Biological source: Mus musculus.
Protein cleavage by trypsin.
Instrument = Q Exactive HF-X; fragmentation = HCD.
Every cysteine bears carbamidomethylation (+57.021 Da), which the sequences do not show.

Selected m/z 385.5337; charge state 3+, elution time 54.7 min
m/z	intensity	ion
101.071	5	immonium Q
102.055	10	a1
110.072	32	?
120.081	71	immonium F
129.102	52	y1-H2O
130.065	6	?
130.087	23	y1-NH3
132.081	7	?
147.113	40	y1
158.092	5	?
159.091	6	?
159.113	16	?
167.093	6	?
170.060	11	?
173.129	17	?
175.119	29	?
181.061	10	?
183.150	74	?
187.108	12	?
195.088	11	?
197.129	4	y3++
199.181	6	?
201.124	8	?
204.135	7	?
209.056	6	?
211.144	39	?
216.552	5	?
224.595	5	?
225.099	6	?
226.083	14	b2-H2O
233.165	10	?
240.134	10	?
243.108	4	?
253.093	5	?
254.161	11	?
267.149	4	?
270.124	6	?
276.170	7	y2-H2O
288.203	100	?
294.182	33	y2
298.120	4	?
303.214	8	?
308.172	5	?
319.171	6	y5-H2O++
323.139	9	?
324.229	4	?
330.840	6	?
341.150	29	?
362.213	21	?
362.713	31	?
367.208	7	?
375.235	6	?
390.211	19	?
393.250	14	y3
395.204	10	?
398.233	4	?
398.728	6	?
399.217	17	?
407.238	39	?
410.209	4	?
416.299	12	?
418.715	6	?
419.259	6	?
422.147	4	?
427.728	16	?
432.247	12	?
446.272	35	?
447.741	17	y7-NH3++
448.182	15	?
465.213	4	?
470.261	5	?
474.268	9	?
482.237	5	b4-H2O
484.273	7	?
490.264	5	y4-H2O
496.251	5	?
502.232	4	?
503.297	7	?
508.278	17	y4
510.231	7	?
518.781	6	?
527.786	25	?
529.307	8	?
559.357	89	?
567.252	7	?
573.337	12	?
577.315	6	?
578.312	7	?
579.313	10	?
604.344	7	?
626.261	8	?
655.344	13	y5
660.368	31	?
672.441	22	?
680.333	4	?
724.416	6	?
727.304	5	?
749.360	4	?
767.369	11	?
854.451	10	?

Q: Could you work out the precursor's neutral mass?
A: Multiplying (m/z − 1.00728) by 3 gives a neutral mass of 1153.579 Da.

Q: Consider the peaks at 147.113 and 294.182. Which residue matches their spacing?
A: The spacing comes out at 147.069. That corresponds to phenylalanine (F), residue mass 147.068.

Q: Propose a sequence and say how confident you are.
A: ENQKFDVFK, 0.90

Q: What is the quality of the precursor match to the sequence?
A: The mass error is +2.2 ppm, as the calculated m/z is 385.5329.

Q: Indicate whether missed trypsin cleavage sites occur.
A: No cut occurred after K4, so the count is 1.

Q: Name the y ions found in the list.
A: y1, y2, y3, y4 and y5.